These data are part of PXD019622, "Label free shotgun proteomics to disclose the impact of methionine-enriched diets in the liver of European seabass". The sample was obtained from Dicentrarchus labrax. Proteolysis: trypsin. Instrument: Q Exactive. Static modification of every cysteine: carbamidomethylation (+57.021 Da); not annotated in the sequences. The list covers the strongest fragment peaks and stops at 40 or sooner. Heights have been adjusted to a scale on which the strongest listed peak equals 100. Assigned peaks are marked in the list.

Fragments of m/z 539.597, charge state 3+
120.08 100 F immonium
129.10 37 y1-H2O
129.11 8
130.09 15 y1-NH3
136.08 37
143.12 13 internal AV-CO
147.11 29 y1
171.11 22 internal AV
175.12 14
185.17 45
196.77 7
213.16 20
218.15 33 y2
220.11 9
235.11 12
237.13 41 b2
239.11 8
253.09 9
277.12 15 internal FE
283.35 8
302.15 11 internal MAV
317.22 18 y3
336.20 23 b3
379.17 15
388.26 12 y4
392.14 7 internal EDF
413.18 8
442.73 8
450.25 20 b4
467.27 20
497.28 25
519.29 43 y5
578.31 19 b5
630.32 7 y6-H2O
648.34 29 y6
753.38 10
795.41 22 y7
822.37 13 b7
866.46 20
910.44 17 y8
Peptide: VHVNQEDFEMAVAK (confidence 0.99)
Mods: none
Share of listed intensity explained: 66%
Backbone bonds with an ion: 12 of 13
Observed mass: 1615.769 Da
Stretches of unproven order: V1-H2